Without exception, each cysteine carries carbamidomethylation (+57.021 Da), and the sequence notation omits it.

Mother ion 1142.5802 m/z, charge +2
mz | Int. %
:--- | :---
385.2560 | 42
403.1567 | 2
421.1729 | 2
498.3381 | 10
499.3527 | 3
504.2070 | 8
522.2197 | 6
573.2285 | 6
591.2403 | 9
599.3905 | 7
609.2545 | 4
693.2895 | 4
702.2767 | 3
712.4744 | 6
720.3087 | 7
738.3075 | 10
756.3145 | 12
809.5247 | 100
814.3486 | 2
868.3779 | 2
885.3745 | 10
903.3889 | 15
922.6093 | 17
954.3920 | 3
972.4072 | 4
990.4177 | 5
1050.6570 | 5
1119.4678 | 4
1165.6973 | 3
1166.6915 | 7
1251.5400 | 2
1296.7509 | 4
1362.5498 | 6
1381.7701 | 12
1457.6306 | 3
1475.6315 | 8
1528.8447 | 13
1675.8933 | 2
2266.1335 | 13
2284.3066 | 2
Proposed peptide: DASFTSFFSEDQLPLTLPLR
P(correct): 0.99
Formula: C105H158N24O33
Monoisotopic mass: 2283.1423 Da
Mass error: +1.5 ppm
Intensity explained: 85%
Cleavages seen: 14 of 19
Measured neutral mass: 2283.146 Da
Residues the ladder does not order: D1-F4, P18-R20
Assignments: {"y3": 385.2560, "y4": 498.3381, "y5": 599.3905, "y6": 712.4744, "y7": 809.5247, "y8": 922.6093, "y9": 1050.6570, "y10": 1165.6973, "y12": 1381.7701, "y13": 1528.8447, "y14": 1675.8933, "b4": 421.1729, "b5": 522.2197, "b6": 609.2545, "b7": 756.3145, "b8": 903.3889, "b9": 990.4177, "b10": 1119.4678, "b12": 1362.5498, "b13": 1475.6315, "b4-H2O": 403.1567, "b5-H2O": 504.2070, "b6-H2O": 591.2403, "b7-H2O": 738.3075, "b8-H2O": 885.3745, "b9-H2O": 972.4072, "b13-H2O": 1457.6306}

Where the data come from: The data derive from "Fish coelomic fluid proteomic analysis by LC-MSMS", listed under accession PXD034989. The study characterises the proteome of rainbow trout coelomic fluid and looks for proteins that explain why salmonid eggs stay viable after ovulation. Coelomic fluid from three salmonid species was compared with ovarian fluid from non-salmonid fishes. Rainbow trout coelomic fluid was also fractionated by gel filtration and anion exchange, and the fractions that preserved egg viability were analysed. Enzyme used for proteolysis: trypsin. Spectrometer: timsTOF Pro.